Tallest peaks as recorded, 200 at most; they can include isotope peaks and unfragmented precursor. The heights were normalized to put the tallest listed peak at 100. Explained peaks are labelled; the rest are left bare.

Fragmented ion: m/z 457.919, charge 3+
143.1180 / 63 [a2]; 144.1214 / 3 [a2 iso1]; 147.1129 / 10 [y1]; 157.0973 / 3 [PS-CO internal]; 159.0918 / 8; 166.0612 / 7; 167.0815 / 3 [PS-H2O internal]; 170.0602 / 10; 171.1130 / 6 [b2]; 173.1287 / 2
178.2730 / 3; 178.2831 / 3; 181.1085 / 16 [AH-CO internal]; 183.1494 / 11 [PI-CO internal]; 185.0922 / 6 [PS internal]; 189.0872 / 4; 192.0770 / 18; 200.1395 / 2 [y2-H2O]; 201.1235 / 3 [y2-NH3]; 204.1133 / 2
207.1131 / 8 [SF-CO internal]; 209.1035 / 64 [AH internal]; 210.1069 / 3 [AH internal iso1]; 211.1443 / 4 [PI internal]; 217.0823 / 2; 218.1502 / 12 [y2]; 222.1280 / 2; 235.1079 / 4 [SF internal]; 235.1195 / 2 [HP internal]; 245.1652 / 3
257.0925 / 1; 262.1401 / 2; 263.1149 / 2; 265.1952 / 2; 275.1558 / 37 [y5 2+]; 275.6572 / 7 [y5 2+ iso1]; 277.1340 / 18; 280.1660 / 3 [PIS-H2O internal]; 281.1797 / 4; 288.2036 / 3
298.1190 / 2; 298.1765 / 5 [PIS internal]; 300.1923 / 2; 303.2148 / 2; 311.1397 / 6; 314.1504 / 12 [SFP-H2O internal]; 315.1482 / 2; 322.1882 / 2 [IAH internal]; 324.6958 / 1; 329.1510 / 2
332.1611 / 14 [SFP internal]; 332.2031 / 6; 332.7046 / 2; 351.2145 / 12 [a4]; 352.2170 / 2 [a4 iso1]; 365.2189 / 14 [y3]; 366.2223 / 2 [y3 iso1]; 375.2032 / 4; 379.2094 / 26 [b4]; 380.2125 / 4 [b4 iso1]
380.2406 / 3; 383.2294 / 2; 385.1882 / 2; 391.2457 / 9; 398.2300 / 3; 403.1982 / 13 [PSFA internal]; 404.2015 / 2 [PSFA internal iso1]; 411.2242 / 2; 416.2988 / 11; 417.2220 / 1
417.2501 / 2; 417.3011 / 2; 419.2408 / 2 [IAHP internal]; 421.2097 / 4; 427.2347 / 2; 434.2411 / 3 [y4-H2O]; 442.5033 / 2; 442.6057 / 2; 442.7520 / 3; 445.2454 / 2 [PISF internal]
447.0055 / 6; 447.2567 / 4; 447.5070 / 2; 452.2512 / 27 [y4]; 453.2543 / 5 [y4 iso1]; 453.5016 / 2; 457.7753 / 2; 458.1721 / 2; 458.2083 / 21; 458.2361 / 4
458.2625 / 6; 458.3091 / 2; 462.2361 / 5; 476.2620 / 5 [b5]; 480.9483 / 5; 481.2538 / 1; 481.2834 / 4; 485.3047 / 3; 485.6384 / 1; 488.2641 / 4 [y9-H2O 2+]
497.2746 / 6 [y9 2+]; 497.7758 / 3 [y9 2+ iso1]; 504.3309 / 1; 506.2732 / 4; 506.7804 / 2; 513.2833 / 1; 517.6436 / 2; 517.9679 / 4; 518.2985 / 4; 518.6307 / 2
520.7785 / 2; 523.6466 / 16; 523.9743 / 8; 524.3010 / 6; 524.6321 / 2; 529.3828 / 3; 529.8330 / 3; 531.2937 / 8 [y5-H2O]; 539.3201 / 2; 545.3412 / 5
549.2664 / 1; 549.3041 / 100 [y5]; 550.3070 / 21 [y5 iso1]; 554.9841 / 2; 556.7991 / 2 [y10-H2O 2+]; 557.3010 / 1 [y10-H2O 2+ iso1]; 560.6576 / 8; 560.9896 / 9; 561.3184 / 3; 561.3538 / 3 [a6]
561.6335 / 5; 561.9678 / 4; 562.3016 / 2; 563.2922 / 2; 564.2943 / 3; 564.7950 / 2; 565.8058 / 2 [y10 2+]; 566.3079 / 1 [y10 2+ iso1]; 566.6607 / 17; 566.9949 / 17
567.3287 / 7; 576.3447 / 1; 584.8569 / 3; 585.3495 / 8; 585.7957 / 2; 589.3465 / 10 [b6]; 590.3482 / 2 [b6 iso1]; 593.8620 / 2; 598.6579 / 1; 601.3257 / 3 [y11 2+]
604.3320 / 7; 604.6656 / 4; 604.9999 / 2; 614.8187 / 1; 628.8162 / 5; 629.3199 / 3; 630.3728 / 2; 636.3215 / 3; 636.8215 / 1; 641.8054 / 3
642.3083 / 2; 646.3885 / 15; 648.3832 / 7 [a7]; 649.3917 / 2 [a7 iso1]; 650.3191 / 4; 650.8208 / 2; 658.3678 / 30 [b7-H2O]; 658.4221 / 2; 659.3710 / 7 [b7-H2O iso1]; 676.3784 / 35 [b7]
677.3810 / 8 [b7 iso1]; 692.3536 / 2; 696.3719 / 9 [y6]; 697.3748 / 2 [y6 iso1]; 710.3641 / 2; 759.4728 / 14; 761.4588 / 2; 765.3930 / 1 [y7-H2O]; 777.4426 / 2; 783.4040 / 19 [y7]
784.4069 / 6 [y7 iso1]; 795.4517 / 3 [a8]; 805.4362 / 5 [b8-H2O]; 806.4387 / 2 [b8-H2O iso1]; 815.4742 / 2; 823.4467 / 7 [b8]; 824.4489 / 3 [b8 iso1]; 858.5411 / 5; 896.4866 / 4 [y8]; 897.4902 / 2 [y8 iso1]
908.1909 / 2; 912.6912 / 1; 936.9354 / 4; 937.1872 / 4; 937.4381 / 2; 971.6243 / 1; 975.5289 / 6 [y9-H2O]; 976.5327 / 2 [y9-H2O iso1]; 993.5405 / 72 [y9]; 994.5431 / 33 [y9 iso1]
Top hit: GIAHPISFPSFAK
Confidence: 0.99
Elemental formula: C66H98N16O16; Theoretical neutral mass: 1370.7347 Da; Matched intensity: 63%; Backbone bonds with an ion: 11 of 12; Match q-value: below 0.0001; Species: Homo sapiens; Neutral mass: 1370.735 Da; Order taken from the database: G1-I2

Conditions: Species listed for the study: Homo sapiens and Mus musculus. Experimental condition: genotype: JMJD5 catalytically dead mutant. Protein cleavage by trypsin. MS instrument: Orbitrap Fusion Lumos | fragmentation: HCD.